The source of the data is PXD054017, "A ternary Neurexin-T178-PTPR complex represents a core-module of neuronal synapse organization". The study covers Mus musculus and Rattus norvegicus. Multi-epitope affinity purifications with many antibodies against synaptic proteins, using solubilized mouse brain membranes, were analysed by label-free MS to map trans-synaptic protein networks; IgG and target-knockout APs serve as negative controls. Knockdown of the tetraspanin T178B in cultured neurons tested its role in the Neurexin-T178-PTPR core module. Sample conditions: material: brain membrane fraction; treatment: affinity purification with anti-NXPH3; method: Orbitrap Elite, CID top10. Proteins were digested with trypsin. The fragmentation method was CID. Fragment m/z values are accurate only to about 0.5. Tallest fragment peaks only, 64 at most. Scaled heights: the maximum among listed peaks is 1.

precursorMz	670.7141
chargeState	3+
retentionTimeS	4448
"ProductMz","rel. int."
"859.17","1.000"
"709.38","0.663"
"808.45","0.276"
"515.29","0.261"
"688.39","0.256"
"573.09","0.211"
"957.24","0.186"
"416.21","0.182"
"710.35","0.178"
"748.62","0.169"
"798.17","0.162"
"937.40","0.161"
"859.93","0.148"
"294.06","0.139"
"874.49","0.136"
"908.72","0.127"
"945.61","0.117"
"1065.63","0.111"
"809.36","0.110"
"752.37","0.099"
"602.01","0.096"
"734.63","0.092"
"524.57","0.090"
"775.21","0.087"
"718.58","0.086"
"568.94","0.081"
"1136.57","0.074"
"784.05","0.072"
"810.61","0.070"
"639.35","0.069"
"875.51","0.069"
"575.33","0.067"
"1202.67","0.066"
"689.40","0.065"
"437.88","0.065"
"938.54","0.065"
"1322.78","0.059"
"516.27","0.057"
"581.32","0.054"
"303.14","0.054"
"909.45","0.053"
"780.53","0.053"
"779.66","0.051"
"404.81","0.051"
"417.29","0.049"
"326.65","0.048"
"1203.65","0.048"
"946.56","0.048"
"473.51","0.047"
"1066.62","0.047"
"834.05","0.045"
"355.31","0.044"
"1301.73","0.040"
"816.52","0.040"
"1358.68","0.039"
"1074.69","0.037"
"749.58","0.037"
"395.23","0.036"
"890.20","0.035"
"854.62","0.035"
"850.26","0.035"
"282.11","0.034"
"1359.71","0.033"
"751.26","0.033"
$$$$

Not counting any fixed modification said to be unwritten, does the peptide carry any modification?
None.

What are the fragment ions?
303.14 = y3, 416.21 = y4, 515.29 = y5, 326.65 = y6^2, 709.38 = y7, 355.31 = y7^2, 808.45 = y8, 404.81 = y8^2, 937.40 = y9, 1065.63 = y10, 1136.57 = y11, 568.94 = y11^2, 1322.78 = y12, 718.58 = y13^2, 775.21 = y14^2, 810.61 = y15^2, 859.17 = y16^2, 573.09 = y16^3, 908.72 = y17^2, 957.24 = y18^2, 294.06 = b3, 575.33 = b6, 688.39 = b7, 874.49 = b8, 945.61 = b9, 1202.67 = b11, 602.01 = b11^2, 1301.73 = b12, 1358.68 = b13, 748.62 = b14^2, 798.17 = b15^2, 854.62 = b16^2, 890.20 = b17^2, 909.45 = b18-H2O^2, 417.29 = y4+i, 516.27 = y5+i, 689.40 = b7+i, 710.35 = y7+i, 809.36 = y8+i, 875.51 = b8+i, 938.54 = y9+i, 946.56 = b9+i, 1066.62 = y10+i, 1203.65 = b11+i, 1359.71 = b13+i

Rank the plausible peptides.
PPVPALLWAQEVGHVLAGR
Match probability: 99%

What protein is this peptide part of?
Seipin (Bscl2, Q9Z2E9, Mus musculus), residues 5 to 23 (not unique: other genes encoding it, 1).

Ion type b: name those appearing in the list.
b3, b6, b7, b8, b9, b11, b12, b13, b14, b15, b16 and b17.